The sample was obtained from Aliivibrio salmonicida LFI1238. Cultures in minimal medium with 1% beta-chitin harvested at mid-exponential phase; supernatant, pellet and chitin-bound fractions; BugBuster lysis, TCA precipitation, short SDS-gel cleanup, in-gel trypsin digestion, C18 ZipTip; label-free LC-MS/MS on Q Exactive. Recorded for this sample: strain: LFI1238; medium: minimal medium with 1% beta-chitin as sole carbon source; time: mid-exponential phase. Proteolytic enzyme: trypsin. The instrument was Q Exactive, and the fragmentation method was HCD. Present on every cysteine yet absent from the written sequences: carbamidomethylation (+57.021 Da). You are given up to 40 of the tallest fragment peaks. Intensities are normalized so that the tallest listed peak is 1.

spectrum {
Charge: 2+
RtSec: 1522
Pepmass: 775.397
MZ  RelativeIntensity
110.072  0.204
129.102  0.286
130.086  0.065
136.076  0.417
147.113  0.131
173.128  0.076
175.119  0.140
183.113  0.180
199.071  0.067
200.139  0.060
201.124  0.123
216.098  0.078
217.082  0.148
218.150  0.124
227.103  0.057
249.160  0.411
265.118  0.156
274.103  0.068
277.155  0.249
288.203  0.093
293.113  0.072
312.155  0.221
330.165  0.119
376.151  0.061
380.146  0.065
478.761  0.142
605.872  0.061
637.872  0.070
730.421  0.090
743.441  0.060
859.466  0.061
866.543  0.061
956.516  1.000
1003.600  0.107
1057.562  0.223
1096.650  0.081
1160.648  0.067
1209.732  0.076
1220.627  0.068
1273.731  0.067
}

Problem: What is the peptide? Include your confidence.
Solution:
* LSEYTPETNQVLR, almost certain

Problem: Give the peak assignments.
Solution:
imm Y 136.08
a2 173.13
y1 175.12
b2-18 183.11
internal SE-18 199.07
b2 201.12
internal TN 216.10
internal SE 217.08
internal PE 227.10
internal YT 265.12
y2 288.20
internal EY 293.11
b3-18 312.16
b3 330.17
internal SEY 380.15
y8(2+) 478.76
y6 730.42
y7 859.47
y8 956.52
y9 1057.56
y10 1220.63